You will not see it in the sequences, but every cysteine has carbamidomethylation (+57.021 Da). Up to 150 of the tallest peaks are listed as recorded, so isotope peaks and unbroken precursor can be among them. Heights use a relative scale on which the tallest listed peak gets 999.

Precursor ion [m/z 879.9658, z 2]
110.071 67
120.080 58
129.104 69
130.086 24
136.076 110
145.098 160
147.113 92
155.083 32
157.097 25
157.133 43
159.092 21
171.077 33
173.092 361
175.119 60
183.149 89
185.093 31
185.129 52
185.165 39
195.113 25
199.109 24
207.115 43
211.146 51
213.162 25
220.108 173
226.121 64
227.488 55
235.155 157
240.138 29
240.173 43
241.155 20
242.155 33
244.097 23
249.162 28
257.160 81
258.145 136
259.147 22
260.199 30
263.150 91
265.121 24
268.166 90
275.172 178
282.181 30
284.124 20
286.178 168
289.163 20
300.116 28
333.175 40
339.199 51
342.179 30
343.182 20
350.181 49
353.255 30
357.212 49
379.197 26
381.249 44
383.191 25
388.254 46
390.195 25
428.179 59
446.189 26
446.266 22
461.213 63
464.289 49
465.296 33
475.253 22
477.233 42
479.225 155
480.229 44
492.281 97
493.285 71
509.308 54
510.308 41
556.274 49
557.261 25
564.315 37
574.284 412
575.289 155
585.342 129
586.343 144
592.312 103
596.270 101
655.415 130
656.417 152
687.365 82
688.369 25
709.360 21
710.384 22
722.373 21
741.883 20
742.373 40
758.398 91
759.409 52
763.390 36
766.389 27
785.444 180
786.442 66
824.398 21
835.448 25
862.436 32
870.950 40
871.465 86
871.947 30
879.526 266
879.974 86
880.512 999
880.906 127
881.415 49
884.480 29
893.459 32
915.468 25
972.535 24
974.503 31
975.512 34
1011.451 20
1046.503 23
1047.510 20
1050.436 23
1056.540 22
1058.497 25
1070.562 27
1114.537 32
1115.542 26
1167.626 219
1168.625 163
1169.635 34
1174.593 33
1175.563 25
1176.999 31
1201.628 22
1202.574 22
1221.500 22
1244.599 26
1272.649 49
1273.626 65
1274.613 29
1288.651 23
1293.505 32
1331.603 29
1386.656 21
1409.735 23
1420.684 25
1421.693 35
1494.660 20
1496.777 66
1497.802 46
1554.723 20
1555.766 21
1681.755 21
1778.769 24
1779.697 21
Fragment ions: {"110.071": "imm H", "129.104": "y1-18", "130.086": "y1-17", "147.113": "y1", "235.155": "a2", "258.145": "y2-18", "259.147": "y2-18 M+1", "263.150": "b2", "268.166": "int LPG", "284.124": "int PGE", "333.175": "y3", "350.181": "b3", "383.191": "int PGEV", "446.266": "y4", "461.213": "b4-18", "479.225": "b4", "480.229": "b4 M+1", "564.315": "a5", "592.312": "b5", "785.444": "y7", "786.442": "y7 M+1", "870.950": "precursor-18(2+)", "871.465": "precursor-17(2+)", "974.503": "b9", "975.512": "b9 M+1", "1070.562": "y10", "1167.626": "y11", "1168.625": "y11 M+1", "1169.635": "y11 M+2", "1409.735": "y13", "1496.777": "y14"}
Peptide call: [Delta:H(2)C(2)]-VHSELPGEVPLELGEK
Reliability: 0.85
Precursor mass error: -1.7 ppm
Protein: Involucrin (IVL, A0ABI0P6Q9)
Location: 47-62
Neutral mass: 1757.917 Da

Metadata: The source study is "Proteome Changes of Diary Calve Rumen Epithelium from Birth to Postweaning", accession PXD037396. Sample organism: Bos taurus. Experimental condition: strain: Holstein; material: rumen epithelium. Peptides were generated by digestion with trypsin. Fragmentation by HCD; spectra measured on Q Exactive HF.